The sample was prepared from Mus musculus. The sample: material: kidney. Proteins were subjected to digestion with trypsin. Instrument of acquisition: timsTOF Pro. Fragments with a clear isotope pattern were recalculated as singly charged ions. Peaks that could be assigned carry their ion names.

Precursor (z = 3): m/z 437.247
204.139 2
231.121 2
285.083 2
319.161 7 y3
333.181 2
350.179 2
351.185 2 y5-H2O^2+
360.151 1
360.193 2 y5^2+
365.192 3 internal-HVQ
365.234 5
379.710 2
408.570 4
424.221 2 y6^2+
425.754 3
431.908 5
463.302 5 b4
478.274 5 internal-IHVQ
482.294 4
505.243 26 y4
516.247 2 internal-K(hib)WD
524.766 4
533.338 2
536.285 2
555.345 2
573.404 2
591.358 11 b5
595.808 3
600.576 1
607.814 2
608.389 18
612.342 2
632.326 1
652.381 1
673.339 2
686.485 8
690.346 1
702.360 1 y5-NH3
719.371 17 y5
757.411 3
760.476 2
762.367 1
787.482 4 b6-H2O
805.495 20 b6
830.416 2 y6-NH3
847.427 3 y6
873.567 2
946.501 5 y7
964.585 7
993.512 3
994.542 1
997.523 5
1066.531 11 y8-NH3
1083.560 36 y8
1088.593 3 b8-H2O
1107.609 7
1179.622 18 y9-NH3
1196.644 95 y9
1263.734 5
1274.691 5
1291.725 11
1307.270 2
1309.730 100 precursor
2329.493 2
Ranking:
#1 LIHVQK(hib)WDGK (90%)
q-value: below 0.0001
Source protein: Fatty acid-binding protein, brain (Fabp7, P51880)
Position in protein: 92-101
Measured neutral mass: 1308.719 Da
Stretches of unproven order: D8-K10